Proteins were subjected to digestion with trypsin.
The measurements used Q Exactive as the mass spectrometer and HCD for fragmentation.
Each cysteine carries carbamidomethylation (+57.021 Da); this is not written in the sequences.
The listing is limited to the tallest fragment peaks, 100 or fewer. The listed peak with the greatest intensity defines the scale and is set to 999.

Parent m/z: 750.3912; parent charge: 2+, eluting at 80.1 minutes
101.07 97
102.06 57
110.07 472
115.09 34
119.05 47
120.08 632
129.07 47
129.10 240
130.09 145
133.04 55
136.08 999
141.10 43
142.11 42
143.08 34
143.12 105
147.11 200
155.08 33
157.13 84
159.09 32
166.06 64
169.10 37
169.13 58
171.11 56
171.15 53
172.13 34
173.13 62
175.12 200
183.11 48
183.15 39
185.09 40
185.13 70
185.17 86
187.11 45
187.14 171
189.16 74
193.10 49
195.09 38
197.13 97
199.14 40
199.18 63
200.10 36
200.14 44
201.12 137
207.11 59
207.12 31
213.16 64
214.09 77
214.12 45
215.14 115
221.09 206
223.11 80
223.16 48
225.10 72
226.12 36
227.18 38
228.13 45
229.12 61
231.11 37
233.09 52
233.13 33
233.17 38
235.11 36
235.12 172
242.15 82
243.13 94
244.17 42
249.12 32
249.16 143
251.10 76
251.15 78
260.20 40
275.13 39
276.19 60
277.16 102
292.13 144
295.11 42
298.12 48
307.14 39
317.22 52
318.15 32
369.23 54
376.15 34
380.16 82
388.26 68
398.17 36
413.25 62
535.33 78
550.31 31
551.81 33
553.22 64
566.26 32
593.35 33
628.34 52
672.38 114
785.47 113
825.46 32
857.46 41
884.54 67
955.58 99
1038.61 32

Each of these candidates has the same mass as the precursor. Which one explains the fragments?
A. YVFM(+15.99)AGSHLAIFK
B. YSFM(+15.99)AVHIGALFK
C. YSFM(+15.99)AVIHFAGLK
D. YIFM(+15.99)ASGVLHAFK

Choice C (YSFM(+15.99)AVIHFAGLK). Ion types: b and y; matched: 1 for A, 8 for B, 12 for C and 2 for D.

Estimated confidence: almost certain, 99%
Ion assignments: 110.07 (imm. H); 120.08 (imm. F); 129.10 (y1-H2O); 130.09 (y1-NH3); 136.08 (imm. Y); 147.11 (y1); 223.11 (a2); 233.09 (b2-H2O); 242.15 (internal AGL); 251.10 (b2); 260.20 (y2); 317.22 (y3); 318.15 (internal M(+15.99)AV); 380.16 (b3-H2O); 388.26 (y4); 398.17 (b3); 535.33 (y5); 551.81 (y10(2+)); 672.38 (y6); 785.47 (y7); 884.54 (y8); 955.58 (y9); 1038.61 (y10-CH4SO)